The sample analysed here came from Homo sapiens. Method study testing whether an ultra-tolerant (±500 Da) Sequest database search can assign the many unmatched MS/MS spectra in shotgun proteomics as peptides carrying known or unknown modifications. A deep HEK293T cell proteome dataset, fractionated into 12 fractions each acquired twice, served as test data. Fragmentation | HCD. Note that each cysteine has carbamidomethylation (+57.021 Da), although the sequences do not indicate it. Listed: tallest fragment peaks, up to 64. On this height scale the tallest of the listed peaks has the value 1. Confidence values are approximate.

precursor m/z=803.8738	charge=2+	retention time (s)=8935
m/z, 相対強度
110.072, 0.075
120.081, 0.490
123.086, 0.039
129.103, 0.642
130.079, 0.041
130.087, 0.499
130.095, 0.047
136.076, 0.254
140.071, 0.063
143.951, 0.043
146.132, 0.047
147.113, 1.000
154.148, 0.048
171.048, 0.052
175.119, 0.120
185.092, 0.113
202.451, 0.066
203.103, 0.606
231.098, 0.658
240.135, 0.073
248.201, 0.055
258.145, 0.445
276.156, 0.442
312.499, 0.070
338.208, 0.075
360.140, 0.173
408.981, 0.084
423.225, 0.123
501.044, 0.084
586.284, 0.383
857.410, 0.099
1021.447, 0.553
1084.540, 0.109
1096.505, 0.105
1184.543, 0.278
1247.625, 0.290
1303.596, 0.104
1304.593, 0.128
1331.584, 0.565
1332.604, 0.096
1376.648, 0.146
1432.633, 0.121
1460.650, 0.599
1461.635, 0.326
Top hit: TEEYNLRDYFEK 0.99
Modified residues: none; Elemental formula: C72H103N17O25; Mass error: +1.2 ppm; Organism: Homo sapiens; Measured neutral mass: 1605.733 Da; Residues the ladder does not order: T1-E2, N5-L6, R7-D8
Matched peaks: 120.081 [F immonium]; 129.103 [y1-H2O]; 130.087 [y1-NH3]; 136.076 [Y immonium]; 147.113 [y1]; 203.103 [a2]; 231.098 [b2]; 258.145 [y2-H2O]; 276.156 [y2]; 360.140 [b3]; 423.225 [y3]; 586.284 [y4]; 857.410 [y6]; 1021.447 [b8]; 1084.540 [y8]; 1184.543 [b9]; 1247.625 [y9]; 1303.596 [a10]; 1304.593 [a10 M+1]; 1331.584 [b10]; 1376.648 [y10]; 1432.633 [a11]; 1460.650 [b11]